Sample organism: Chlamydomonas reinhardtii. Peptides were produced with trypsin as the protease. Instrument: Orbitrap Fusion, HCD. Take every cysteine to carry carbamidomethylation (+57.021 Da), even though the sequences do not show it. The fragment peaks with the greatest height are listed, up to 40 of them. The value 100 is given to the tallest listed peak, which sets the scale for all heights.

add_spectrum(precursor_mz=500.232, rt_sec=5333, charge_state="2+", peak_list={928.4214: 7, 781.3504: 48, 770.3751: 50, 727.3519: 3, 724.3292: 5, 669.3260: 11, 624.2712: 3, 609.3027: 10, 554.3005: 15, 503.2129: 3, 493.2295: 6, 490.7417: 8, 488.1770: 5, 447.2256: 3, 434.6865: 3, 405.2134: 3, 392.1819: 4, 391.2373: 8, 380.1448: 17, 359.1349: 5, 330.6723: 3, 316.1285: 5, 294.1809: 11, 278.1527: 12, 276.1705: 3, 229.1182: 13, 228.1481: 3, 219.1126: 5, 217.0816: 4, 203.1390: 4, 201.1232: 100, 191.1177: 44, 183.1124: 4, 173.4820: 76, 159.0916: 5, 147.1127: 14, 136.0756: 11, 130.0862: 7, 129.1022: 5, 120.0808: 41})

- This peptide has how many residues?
  Length: 8 residues.

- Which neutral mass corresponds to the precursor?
  Multiplying (m/z − 1.00728) by 2 gives a neutral mass of 998.449 Da.

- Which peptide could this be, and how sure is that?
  {"AFGDWEFK": 0.99}

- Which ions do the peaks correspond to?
  120.08: immonium F
129.10: y1-H2O+
130.09: y1-NH3+
147.11: y1+
159.09: immonium W
191.12: a2+
219.11: b2+
276.17: y2-H2O+
294.18: y2+
359.13: int GDW
405.21: y3-H2O+
488.18: int GDWE
609.30: y4+
724.33: y5+
781.35: y6+
928.42: y7+

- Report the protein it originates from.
  protein-serine/threonine phosphatase (CHLRE_04g218150v5, A0A2K3DU16), residues 290 to 297.

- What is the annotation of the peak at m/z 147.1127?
  m/z 147.1127 is assigned as y1+, that is, the last residue (K), charge 1+.

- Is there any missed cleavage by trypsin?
  Missed sites: 0.

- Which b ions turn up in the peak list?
  b2.